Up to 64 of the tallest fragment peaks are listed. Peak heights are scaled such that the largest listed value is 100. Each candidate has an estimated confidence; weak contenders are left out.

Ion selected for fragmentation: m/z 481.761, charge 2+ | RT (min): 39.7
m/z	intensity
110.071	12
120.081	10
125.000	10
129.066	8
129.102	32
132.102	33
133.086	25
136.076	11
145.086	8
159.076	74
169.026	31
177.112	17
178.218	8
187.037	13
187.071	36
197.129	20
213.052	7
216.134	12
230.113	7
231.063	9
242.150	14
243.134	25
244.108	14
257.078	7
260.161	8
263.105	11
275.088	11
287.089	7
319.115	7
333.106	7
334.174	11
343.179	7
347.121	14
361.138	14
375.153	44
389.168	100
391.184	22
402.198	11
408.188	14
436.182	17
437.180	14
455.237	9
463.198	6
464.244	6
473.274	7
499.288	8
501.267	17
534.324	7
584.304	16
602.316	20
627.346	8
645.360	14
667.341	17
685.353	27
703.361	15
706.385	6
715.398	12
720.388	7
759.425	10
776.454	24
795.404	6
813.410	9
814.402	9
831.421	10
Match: DASKVTTQI
Confidence: almost certain
PTMs: none
Chemical formula: C40H71N11O16
Share of listed intensity explained: 36%
Bond coverage: 6 of 8
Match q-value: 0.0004
Peak annotations: y1 at 132.102, y2 at 260.161, y7 at 776.454, b2 at 187.071, b4 at 402.198, b5 at 501.267, b6 at 602.316, b7 at 703.361, b8 at 831.421, y2-H2O at 242.150, y2-NH3 at 243.134, y7-NH3 at 759.425, b6-H2O at 584.304, b7-H2O at 685.353, b7-H2O++ at 343.179, b8-H2O at 813.410, b8-NH3 at 814.402, a2 at 159.076, a5 at 473.274

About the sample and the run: The biological source of the sample is Homo sapiens. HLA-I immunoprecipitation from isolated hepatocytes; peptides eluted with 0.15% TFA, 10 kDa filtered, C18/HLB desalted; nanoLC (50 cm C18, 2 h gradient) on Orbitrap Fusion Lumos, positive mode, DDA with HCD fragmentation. Experimental condition: extract: HLA-I bound peptides (immunoprecipitation). The samples were not digested with a protease. Fragmentation: HCD; instrument: Orbitrap Fusion Lumos.